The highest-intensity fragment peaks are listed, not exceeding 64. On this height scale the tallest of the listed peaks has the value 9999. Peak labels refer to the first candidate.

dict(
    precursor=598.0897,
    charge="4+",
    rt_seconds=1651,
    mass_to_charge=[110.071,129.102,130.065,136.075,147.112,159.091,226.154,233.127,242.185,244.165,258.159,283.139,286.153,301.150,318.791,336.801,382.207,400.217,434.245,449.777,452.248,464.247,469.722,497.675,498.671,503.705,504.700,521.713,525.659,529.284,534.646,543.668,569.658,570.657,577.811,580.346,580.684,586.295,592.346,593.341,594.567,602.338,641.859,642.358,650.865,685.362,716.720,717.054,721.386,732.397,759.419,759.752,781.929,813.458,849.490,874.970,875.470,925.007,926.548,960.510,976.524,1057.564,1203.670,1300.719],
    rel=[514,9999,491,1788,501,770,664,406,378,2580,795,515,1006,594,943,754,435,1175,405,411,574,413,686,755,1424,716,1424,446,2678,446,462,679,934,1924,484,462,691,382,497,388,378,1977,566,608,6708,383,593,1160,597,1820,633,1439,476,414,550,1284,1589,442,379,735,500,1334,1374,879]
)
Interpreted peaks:
* 147.112 = y_1+
* 244.165 = y_2+
* 464.247 = y_4+
* 592.346 = y_5+
* 721.386 = y_6+
* 1203.670 = y_10+
* 602.338 = y_10++
* 1300.719 = y_11+
* 650.865 = y_11++
* 434.245 = y_11+++
* 732.397 = y_12++
* 781.929 = y_13++
* 874.970 = y_14++
* 716.720 = y_18+++
* 759.419 = y_19+++
* 242.185 = b_2+
* 926.548 = b_8+
* 642.358 = b_11++
* 129.102 = y_1-H2O+
* 226.154 = y_2-H2O+
* 641.859 = y_11-H2O++
* 301.150 = KGD internal
* 400.217 = GDKV internal
* 452.248 = PPEK internal
* 580.346 = PPEKK internal
* 136.075 = immonium Y
* 159.091 = immonium W
* 717.054 = y_18+++ isotope
* 759.752 = y_19+++ isotope
* 875.470 = y_14++ isotope
Leading candidate: IKGDKVWVYPPEKKEKGYPK [very high]
Modifications: none
Chemical formula: C114H177N27O29
Calculated mass: 2388.3206 Da
Cleavages seen: 13 of 19
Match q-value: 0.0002
From protein: Hemopexin (HPX, P02790)
Location: 111-130
Neutral mass: 2388.330 Da
Stretches of unproven order: G3-V6, E12-K14, G17-Y18

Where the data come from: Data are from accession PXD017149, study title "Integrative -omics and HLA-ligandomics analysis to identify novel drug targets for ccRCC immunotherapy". Species of origin: Homo sapiens. HLA ligandomics of clear cell renal cell carcinoma tumors, paired non-tumor kidney tissue and benign tissues was used to find tumor-exclusive HLA-presented peptides. These were intersected with ccRCC-enriched pathway genes from transcriptomics to propose immunotherapy targets. Experimental condition: material: tumor tissue; clinical group: clear cell renal cell carcinoma; extract: HLA class II peptides (Tü39 and L243 immunoprecipitation). The samples were not digested with a protease. Spectra from LTQ Orbitrap, fragmentation method HCD.